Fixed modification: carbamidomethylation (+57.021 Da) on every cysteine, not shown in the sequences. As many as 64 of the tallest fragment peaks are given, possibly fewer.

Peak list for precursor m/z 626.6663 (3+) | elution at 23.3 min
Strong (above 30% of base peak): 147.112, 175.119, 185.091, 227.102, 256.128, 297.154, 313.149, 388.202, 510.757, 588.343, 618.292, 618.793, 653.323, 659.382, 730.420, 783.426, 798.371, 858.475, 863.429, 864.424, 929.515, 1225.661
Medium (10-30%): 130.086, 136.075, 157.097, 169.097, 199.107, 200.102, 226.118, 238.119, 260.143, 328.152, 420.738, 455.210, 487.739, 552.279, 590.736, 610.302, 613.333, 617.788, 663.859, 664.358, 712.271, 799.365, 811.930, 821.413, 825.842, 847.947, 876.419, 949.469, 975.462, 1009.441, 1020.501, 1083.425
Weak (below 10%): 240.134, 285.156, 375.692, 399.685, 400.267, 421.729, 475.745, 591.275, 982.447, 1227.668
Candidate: SPAGPAATPAQAQAASTPRK
Confidence: 0.98
Elemental formula: C79H132N26O27; Theoretical neutral mass: 1876.9755 Da; Protein: Treacle protein (TCOF1, Q13428); Protein's organism: Homo sapiens; Observed mass: 1876.977 Da
Identified fragments:
730.420: y7
659.382: y6
783.426: y16²⁺
653.323: b8
858.475: y8
1225.661: y12
588.343: y5
147.112: y1
256.128: b3
929.515: y9
185.091: b2
297.154: internal PAQ
313.149: b4
811.930: y17²⁺
157.097: a2
613.333: y12²⁺
199.107: internal TP
821.413: b10
238.119: b3-H2O
130.086: y1-NH3
949.469: b11
200.102: internal AQ
664.358: y13²⁺ 13C
1020.501: b12
226.118: internal PAG
663.859: y13²⁺
552.279: b7
169.097: internal PA
420.738: y8-H2O²⁺
400.267: y3
240.134: internal PAA
285.156: a4

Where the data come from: The specimen is from Homo sapiens. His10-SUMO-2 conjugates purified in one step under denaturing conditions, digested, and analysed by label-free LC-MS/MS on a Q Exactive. Experimental condition: strain: U2OS; treatment: hydroxyurea; time: 2 h; extract: His10-SUMO-2 conjugate purification (denaturing). Protease used: trypsin. The experiment used HCD for fragmentation.